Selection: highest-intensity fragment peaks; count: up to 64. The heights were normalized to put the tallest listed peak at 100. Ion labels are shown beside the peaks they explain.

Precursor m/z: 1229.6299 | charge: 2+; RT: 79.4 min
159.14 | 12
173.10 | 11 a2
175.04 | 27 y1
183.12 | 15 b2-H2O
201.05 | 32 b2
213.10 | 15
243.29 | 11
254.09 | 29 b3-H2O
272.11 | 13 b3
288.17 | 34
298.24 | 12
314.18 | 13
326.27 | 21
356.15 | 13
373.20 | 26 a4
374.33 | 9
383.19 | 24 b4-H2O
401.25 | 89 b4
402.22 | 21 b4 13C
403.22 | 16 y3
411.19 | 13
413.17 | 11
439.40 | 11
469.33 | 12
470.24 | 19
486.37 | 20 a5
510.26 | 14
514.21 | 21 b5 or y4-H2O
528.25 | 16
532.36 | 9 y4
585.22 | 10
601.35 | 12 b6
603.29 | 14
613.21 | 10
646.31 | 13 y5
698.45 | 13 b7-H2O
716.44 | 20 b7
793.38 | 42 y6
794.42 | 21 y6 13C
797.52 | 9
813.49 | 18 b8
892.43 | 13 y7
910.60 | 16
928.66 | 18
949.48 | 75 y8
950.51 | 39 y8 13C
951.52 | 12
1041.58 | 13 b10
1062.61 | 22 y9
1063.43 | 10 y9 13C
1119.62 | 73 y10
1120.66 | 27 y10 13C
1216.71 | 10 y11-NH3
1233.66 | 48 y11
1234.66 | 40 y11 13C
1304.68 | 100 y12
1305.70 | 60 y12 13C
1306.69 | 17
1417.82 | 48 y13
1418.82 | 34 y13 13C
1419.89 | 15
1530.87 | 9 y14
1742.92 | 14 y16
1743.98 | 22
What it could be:
- LSAEISDPDIIANGIGVFNELDR [0.99]
Mods: none; Chemical formula: C107H172N28O38; Theoretical neutral mass: 2457.2387 Da; Precursor error: +2.6 ppm; Share of listed intensity explained: 75%; Backbone bonds with an ion: 19 of 22

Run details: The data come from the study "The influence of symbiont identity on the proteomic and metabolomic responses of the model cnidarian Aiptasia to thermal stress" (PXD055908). The sample derives from Exaiptasia diaphana. Sample details: material: host tissue fraction (symbionts removed). Protein cleavage by trypsin. The fragmentation method was HCD, and the measurements were made on Orbitrap Fusion Lumos. The fragment scans are low resolution (about ±0.5 m/z).